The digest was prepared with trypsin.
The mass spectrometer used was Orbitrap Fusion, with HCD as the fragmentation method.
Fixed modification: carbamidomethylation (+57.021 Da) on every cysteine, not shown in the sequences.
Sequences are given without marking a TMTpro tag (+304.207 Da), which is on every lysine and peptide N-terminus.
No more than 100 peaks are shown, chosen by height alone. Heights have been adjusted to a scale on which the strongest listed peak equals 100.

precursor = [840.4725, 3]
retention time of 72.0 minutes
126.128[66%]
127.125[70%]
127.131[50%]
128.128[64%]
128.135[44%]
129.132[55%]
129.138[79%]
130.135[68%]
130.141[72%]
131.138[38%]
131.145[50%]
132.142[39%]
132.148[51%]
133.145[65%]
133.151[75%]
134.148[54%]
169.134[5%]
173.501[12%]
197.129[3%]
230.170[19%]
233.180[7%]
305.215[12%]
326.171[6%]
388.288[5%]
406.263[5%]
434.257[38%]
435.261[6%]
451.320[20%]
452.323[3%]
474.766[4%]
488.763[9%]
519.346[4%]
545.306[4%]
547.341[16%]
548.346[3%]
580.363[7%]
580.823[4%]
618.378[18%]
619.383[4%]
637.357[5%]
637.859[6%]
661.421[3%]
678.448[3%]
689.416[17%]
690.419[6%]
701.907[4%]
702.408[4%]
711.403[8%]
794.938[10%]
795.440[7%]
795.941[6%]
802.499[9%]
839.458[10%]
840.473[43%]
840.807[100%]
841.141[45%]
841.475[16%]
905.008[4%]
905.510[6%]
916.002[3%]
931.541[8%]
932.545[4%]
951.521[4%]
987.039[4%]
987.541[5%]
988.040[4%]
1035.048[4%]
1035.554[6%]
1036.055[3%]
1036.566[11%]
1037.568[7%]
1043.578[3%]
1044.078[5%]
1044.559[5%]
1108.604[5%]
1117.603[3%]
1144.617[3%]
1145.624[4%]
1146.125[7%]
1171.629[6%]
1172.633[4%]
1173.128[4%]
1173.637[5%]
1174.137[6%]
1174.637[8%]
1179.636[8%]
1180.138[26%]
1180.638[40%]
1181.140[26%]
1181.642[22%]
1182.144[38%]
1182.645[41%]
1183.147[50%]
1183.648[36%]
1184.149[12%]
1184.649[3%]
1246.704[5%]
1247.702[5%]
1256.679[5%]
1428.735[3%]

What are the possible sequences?
1. EIAALEGERPLPVEMEK	firm, 99%

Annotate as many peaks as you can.
126.128 -> reporter ion, 127.125 -> reporter ion, 127.131 -> reporter ion, 128.128 -> reporter ion, 128.135 -> reporter ion, 129.132 -> reporter ion, 129.138 -> reporter ion, 130.135 -> reporter ion, 130.141 -> reporter ion, 131.138 -> reporter ion, 131.145 -> reporter ion, 132.142 -> reporter ion, 132.148 -> reporter ion, 133.145 -> reporter ion, 133.151 -> reporter ion, 134.148 -> reporter ion, 169.134 -> internal PV-CO, 197.129 -> internal PV, 305.215 -> whole tag, 326.171 -> internal PVE, 406.263 -> a1, 434.257 -> b1, 435.261 -> b1 M+1, 451.320 -> y1, 452.323 -> y1 M+1, 519.346 -> a2, 547.341 -> b2, 548.346 -> b2 M+1, 580.363 -> y2, 618.378 -> b3, 619.383 -> b3 M+1, 637.357 -> b9++, 637.859 -> b9++ M+1, 661.421 -> a4, 689.416 -> b4, 690.419 -> b4 M+1, 701.907 -> y9++, 702.408 -> y9++ M+1, 711.403 -> y3, 794.938 -> y11++, 795.440 -> y11++ M+1, 795.941 -> y11++ M+2, 802.499 -> b5, 840.473 -> p+++, 840.807 -> p+++ M+1, 841.141 -> p+++ M+2, 841.475 -> p+++ M+3, 905.008 -> b14++, 905.510 -> b14++ M+1, 916.002 -> y13++, 931.541 -> b6, 932.545 -> b6 M+1, 951.521 -> y14++, 987.039 -> y15++, 987.541 -> y15++ M+1, 988.040 -> y15++ M+2, 1035.048 -> b16++, 1035.554 -> b16++ M+1, 1036.055 -> b16++ M+2, 1036.566 -> y6, 1037.568 -> y6 M+1, 1043.578 -> y16++, 1044.078 -> y16++ M+1, 1117.603 -> b8, 1246.704 -> y8, 1247.702 -> y8 M+1, 1256.679 -> b9-NH3

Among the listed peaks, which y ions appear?
y1, y2, y3, y6, y8, y9, y11, y13, y14, y15 and y16.

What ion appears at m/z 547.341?
The ion at m/z 547.341 is b2, corresponding to the first 2 residues (EI), charge 1+.